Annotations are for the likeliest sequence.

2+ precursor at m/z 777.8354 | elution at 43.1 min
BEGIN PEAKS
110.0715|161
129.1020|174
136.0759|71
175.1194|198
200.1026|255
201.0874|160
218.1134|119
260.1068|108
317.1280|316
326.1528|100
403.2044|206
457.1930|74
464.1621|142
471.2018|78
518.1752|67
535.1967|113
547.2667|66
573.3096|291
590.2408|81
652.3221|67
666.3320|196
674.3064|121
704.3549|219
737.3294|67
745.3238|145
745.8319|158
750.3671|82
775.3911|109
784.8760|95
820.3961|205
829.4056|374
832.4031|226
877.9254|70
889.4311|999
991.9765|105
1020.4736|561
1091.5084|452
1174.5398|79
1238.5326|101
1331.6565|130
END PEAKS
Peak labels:
175.1194: y1 +R
403.2044: y3 +NN
573.3096: y5 +GI
704.3549: y6 +M
775.3911: y7 +A
832.4031: y8 +G
889.4311: y9 +G
1020.4736: y10 +M
1091.5084: y11 +A
1238.5326: y12 +M[Oxidation]
317.1280: b3 +MGQ
464.1621: b4 +M[Oxidation]
535.1967: b5 +A
1174.5398: y12-CH4SO
471.2018: b5-CH4SO
518.1752: b5-NH3
745.8319: parent-CH4SO²⁺
260.1068: int. AMG
Rank 1: MGQM[Oxidation]AMGGAMGINNR (near certain)
Modified residues: oxidation on M4
Formula: C59H103N21O20S4
Calculated monoisotopic mass: 1553.6571 Da
Share of listed intensity explained: 60%
Bond coverage: 10 of 14
Observed mass: 1553.656 Da
Stretches of unproven order: M1-Q3, G11-I12

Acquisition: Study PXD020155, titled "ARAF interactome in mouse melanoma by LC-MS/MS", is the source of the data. Material from Mus musculus was analysed. The proteins had been digested by trypsin. The measurements used Q Exactive HF-X as the mass spectrometer and HCD for fragmentation.